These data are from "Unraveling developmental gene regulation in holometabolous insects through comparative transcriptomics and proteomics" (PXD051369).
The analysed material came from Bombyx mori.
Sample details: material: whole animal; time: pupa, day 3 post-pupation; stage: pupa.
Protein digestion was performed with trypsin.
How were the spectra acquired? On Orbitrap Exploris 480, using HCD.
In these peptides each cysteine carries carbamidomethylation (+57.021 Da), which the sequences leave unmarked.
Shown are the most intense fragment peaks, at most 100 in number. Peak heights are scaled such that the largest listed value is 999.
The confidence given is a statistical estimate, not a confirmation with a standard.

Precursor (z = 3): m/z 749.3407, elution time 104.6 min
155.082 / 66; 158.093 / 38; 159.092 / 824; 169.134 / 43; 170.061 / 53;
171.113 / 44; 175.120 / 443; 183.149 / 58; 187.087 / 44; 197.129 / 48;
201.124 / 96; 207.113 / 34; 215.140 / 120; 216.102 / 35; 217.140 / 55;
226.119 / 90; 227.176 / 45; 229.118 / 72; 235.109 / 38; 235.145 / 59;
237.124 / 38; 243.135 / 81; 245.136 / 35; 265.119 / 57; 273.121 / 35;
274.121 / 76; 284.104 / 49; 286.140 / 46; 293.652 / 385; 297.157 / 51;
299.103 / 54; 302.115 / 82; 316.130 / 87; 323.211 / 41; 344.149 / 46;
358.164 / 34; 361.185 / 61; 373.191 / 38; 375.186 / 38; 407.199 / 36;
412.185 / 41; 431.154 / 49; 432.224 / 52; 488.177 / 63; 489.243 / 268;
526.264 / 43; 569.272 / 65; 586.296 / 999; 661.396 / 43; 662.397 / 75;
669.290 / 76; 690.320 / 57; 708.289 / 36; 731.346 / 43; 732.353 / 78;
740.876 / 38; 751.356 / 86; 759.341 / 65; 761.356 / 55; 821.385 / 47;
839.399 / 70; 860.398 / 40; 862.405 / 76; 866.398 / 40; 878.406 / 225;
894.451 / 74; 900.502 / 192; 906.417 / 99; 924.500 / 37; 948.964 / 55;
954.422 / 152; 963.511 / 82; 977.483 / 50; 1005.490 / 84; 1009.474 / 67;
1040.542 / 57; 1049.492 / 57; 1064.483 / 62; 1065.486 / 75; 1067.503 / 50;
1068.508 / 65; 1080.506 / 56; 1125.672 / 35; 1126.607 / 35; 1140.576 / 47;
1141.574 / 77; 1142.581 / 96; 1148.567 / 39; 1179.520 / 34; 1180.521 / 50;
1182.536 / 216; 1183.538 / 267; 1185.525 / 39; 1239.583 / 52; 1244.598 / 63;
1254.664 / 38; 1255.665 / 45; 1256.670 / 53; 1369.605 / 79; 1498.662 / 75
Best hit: KYDFDGLDLDWEYPGAADR
Confidence in the match: 0.99
Elemental formula: C102H140N24O34
Monoisotopic mass: 2244.9964 Da
Precursor error: +1.7 ppm
Cleavages seen: 13 of 18
Neutral mass: 2245.000 Da
Stretches of unproven order: K1-D3, F4-D5, G6-L7, A17-D18
Fragment annotation: 175.12: y1, 361.19: y3, 432.22: y4, 489.24: y5, 586.30: y6, 293.65: y6^2, 375.19: y7^2, 878.41: y8, 1064.48: y9, 1179.52: y10, 407.20: b3, 669.29: b5, 839.40: b7, 954.42: b8, 1067.50: b9, 1182.54: b10, 158.09: y1-NH3, 273.12: y2-NH3, 569.27: y6-NH3, 731.35: y7-H2O, 860.40: y8-H2O, 821.39: b7-H2O, 1049.49: b9-H2O, 155.08: internal PG, 171.11: internal GL, 201.12: internal LD-CO, 226.12: internal PGA, 229.12: internal LD, 274.12: internal DW-CO, 286.14: internal DGL, 297.16: internal PGAA, 302.12: internal DW, 316.13: internal WE, 344.15: internal DLD, 412.19: internal PGAAD, 431.15: internal DWE, 159.09: immonium W, 1065.49: y9 iso1, 1068.51: b9 iso1, 1183.54: b10 iso1